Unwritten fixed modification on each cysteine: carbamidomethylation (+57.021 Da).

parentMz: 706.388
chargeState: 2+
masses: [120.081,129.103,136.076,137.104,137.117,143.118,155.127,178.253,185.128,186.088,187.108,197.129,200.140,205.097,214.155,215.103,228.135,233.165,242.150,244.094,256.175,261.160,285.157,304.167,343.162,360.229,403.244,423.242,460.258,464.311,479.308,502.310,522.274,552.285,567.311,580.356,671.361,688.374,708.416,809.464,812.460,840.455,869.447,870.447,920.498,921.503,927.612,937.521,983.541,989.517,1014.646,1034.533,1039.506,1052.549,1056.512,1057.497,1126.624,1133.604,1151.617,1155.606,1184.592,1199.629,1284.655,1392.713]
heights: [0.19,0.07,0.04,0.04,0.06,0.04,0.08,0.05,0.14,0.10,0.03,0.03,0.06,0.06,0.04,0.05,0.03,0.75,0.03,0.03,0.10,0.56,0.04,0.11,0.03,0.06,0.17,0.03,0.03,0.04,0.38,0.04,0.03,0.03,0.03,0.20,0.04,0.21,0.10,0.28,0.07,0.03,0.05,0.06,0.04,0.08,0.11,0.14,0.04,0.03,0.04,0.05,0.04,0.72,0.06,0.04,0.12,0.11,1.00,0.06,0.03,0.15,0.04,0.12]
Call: FIVDQTQTPNLK(+8.01), 0.99
Modified residues: a heavy SILAC label on K12
Calculated monoisotopic mass: 1410.7598 Da
Share of listed intensity explained: 65%
Bonds covered: 8 of 11
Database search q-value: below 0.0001
Source protein: CLIP-associating protein 1 (CLASP1, Q7Z460)
Protein positions: 982-993
Species: Homo sapiens
Precursor neutral mass: 1410.761 Da
Order not shown by the fragments: F1-I2, P9-L11
Peak identities: immonium F (120.081), y1-H2O (137.117), y1 (155.127), int. VD-CO (187.108), int. NL-CO (200.140), int. VD (215.103), int. NL (228.135), a2 (233.165), int. DQ (244.094), b2 (261.160), int. VDQ (343.162), b3 (360.229), y8-H2O++ (460.258), y4 (479.308), y10-H2O++ (567.311), y5 (580.356), y6 (708.416), y7 (809.464), y8-NH3 (920.498), y8 (937.521), y9-H2O (1034.533), y9 (1052.549), y10-H2O (1133.604), y10 (1151.617)

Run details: Species sampled: Homo sapiens. Sample details: strain: Jurkat T cells with heavy-labelled Raji B cells; material: PD-1-OST affinity-purified complexes from cell lysate; extract: Strep-Tactin affinity purification. Digestion enzyme: trypsin. Acquisition was done on Orbitrap Fusion Lumos. Note that fragments of known charge are reported as if singly charged.